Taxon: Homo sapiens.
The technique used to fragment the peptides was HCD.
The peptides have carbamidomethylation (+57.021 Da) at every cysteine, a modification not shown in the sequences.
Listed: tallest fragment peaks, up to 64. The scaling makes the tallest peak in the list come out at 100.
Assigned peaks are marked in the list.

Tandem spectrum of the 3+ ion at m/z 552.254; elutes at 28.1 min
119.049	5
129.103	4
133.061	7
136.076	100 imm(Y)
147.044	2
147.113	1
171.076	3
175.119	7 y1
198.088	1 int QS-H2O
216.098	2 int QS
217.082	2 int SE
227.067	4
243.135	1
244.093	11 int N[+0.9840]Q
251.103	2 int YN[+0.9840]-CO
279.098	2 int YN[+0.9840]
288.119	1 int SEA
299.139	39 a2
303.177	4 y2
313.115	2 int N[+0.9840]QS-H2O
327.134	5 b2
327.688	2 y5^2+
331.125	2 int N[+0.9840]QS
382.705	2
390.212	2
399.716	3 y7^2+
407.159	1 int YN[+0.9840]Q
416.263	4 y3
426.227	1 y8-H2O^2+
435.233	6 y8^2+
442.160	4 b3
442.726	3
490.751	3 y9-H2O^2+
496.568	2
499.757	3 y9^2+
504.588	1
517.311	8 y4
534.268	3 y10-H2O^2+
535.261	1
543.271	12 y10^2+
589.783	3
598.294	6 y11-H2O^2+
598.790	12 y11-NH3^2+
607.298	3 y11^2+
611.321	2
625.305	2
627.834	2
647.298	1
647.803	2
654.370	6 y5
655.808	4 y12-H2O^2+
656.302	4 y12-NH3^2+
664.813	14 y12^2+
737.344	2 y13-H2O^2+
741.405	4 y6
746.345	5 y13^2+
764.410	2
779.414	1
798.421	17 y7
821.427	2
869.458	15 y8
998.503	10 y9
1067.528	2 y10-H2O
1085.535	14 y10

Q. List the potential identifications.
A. YYN[+0.9840]QSEAGSHTLQR (prob. 98%)

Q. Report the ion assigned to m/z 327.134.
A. The signal at m/z 327.134 corresponds to b2, namely the first 2 residues (YY), charge 1+.

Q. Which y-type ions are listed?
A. y1, y2, y3, y4, y5, y6, y7, y8, y9, y10, y11, y12 and y13.

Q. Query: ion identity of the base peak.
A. m/z: 136.076 | Ion: imm(Y) | Description: the immonium ion of tyrosine

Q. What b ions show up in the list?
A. b2 and b3.